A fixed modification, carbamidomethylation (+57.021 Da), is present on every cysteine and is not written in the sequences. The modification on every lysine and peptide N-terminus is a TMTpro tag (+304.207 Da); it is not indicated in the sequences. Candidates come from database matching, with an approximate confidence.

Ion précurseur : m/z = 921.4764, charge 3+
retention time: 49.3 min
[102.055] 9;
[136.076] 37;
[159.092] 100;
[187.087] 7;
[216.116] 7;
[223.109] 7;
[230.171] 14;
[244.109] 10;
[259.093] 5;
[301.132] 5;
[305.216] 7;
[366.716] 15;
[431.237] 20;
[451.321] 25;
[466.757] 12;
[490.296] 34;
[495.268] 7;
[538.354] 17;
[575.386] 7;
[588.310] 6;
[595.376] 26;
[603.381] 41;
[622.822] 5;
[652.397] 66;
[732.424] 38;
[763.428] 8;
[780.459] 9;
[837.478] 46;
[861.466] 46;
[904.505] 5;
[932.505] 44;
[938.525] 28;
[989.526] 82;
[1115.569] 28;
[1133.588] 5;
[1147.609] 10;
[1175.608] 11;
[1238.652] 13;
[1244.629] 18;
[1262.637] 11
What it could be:
1. GQIEEAGWSYVGGWTGQGGSK [high]
PTMs: only the fixed ones
Mass error: +4.2 ppm
Bonds covered: 16 of 20
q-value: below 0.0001
Source protein: ATP-dependent 6-phosphofructokinase, muscle type (Pfkm, P47857)
Location: 446-466
Explained peaks:
m/z 451.32: y1
m/z 538.35: y2
m/z 595.38: y3
m/z 652.40: y4
m/z 780.46: y5
m/z 837.48: y6
m/z 938.53: y7
m/z 1238.65: y10
m/z 490.30: b2
m/z 603.38: b3
m/z 732.42: b4
m/z 861.47: b5
m/z 932.51: b6
m/z 989.53: b7
m/z 1175.61: b8
m/z 1262.64: b9
m/z 763.43: y5-NH3
m/z 1244.63: b9-H2O
m/z 575.39: a3
m/z 904.51: a6
m/z 1147.61: a8
m/z 216.12: int(GW-CO)
m/z 244.11: int(GW)
m/z 259.09: int(EE)
m/z 301.13: int(GGW)
m/z 102.06: imm. E
m/z 136.08: imm. Y
m/z 159.09: imm. W
m/z 305.22: cleaved tag

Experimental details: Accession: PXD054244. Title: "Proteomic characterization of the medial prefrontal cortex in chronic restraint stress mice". Sample organism: Mus musculus. Sample details: material: medial prefrontal cortex. Protein digestion was performed with trypsin. Which instrument? Orbitrap Fusion Lumos.